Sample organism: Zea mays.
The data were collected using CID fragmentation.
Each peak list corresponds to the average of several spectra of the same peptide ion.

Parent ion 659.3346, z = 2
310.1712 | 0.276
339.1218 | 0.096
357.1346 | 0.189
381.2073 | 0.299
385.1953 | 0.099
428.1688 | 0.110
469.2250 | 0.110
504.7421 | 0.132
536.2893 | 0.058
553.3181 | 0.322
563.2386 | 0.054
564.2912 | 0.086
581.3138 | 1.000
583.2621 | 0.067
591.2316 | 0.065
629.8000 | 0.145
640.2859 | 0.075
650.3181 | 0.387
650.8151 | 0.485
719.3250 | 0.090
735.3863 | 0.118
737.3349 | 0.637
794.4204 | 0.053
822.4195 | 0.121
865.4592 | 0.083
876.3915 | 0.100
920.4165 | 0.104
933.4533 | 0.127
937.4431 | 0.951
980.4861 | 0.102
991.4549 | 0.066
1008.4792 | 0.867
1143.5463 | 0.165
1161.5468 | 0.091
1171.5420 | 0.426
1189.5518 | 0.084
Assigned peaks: 310.17: y2+, 357.13: int PGSD, 381.21: y3+, 385.20: b3+, 428.17: int PGSDA, 469.23: b9++, 504.74: b10++, 553.32: a5+, 564.29: b5-NH3+, 581.31: b5+, 583.26: y5+, 591.23: int PGSDAY, 640.29: y6+, 650.32: precursor-H2O++, 650.82: precursor-NH3++, 719.33: y7-H2O+, 735.39: b7+, 737.33: y7+, 794.42: a8+, 822.42: b8+, 920.42: b9-NH3+, 933.45: y9+, 937.44: b9+, 980.49: a10+, 991.45: b10-NH3+, 1008.48: b10+, 1143.55: a11+, 1161.55: y11+, 1171.54: b11+
Match: RPMPVPGSDAYK
Posterior probability: 99%
Theoretical neutral mass: 1316.6547 Da | Matched intensity: 92% | Backbone bonds with an ion: 9 of 11 | Residues whose order the peaks leave open: P2-M3, P4-V5